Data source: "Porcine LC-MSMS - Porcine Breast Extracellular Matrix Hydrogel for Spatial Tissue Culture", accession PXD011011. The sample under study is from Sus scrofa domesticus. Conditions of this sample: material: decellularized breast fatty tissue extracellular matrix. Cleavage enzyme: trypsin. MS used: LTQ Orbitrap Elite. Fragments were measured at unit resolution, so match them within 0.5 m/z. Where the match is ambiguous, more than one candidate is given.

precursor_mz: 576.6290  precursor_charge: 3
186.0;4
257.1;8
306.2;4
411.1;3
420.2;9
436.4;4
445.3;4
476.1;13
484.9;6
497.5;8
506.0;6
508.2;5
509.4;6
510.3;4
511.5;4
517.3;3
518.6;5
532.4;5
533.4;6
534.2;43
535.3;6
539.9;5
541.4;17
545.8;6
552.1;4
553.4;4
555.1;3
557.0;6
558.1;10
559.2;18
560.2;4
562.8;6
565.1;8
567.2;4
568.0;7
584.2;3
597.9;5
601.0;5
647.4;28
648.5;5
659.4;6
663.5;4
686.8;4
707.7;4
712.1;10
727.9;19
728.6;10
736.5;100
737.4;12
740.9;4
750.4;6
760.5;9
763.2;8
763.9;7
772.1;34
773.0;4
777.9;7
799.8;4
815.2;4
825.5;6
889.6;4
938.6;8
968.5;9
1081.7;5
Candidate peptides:
- NAAPGVDLTELLNNMR - 0.99
Modified residues: none; Formula: C72H122N22O25S; Theoretical neutral mass: 1726.8672 Da; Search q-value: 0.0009; Measured neutral mass: 1726.865 Da; Peptide ends: one end was not made by the enzyme; Residues the ladder does not order: N1-A2, P4-G5, V6-T9, M15-R16
Annotated peaks:
186.0;4 "b2"
257.1;8 "b3"
306.2;4 "y2"
411.1;3 "?"
420.2;9 "y3"
436.4;4 "?"
445.3;4 "y7^2+"
476.1;13 "b10-H2O^2+"
484.9;6 "b10^2+"
497.5;8 "?"
506.0;6 "?"
508.2;5 "?"
509.4;6 "?"
510.3;4 "?"
511.5;4 "?"
517.3;3 "y4-NH3"
518.6;5 "?"
532.4;5 "?"
533.4;6 "?"
534.2;43 "y4"
535.3;6 "y4 iso1"
539.9;5 "?"
541.4;17 "b11^2+"
545.8;6 "?"
552.1;4 "?"
553.4;4 "?"
555.1;3 "?"
557.0;6 "?"
558.1;10 "?"
559.2;18 "?"
560.2;4 "?"
562.8;6 "?"
565.1;8 "?"
567.2;4 "?"
568.0;7 "?"
584.2;3 "?"
597.9;5 "b12^2+"
601.0;5 "?"
647.4;28 "y5"
648.5;5 "y5 iso1"
659.4;6 "y11^2+"
663.5;4 "?"
686.8;4 "?"
707.7;4 "?"
712.1;10 "b14^2+"
727.9;19 "?"
728.6;10 "?"
736.5;100 "y13^2+"
737.4;12 "?"
740.9;4 "?"
750.4;6 "?"
760.5;9 "y6"
763.2;8 "y14-H2O^2+"
763.9;7 "?"
772.1;34 "y14^2+"
773.0;4 "?"
777.9;7 "?"
799.8;4 "?"
815.2;4 "?"
825.5;6 "?"
889.6;4 "y7"
938.6;8 "?"
968.5;9 "b10"
1081.7;5 "b11"